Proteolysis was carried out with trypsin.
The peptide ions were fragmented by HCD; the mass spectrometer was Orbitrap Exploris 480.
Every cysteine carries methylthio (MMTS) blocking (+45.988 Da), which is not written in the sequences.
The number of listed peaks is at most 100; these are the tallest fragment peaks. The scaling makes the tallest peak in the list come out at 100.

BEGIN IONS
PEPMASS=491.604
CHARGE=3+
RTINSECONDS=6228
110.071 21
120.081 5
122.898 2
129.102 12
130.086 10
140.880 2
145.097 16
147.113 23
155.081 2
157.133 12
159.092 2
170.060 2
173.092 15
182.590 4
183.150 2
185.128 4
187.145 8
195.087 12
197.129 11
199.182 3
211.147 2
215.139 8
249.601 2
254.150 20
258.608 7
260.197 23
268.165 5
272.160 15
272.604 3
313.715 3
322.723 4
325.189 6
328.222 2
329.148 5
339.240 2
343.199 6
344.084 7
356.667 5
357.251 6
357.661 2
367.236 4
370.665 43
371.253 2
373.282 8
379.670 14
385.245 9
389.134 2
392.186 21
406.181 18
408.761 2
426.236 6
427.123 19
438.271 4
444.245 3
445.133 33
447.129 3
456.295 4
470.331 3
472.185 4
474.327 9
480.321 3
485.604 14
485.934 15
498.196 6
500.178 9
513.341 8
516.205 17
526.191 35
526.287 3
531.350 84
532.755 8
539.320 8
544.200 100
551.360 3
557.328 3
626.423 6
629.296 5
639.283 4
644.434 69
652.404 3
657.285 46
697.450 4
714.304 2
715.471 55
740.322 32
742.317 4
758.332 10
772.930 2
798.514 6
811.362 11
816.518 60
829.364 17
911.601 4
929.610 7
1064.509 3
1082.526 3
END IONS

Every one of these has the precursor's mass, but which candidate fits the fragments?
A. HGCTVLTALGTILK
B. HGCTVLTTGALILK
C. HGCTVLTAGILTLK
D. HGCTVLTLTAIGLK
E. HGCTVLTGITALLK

Pick A, HGCTVLTALGTILK. Matched fragment ions of the b and y series: 22 for A, 17 for B, 19 for C, 15 for D and 17 for E.

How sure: secure
Labelled peaks: y1 at 147.11, y2 at 260.20, y3 at 373.28, y3++ at 187.15, y4 at 474.33, y5 at 531.35, y6 at 644.43, y6++ at 322.72, y7 at 715.47, y8 at 816.52, y8++ at 408.76, y9 at 929.61, b2 at 195.09, b3 at 344.08, b4 at 445.13, b5 at 544.20, b5++ at 272.60, b6 at 657.29, b6++ at 329.15, b7 at 758.33, b7++ at 379.67, b8 at 829.36, y1-H2O at 129.10, y1-NH3 at 130.09, y5-H2O at 513.34, y6-H2O at 626.42, y6-H2O++ at 313.72, y8-H2O at 798.51, y9-H2O++ at 456.30, b4-H2O at 427.12, b5-H2O at 526.19, b7-H2O at 740.32, b7-H2O++ at 370.67, b8-H2O at 811.36, b8-H2O++ at 406.18, a5 at 516.21, parent-H2O+++ at 485.60, int. TA-CO at 145.10, int. TA-H2O at 155.08, int. AL-CO at 157.13, int. TA at 173.09, int. AL at 185.13, int. LT-H2O at 197.13, int. LT at 215.14, int. LGT-H2O at 254.15, int. LGT at 272.16, int. TIL at 328.22, int. TALG at 343.20, int. VLTA at 385.25, immonium H at 110.07, parent-H2O+++ 13C at 485.93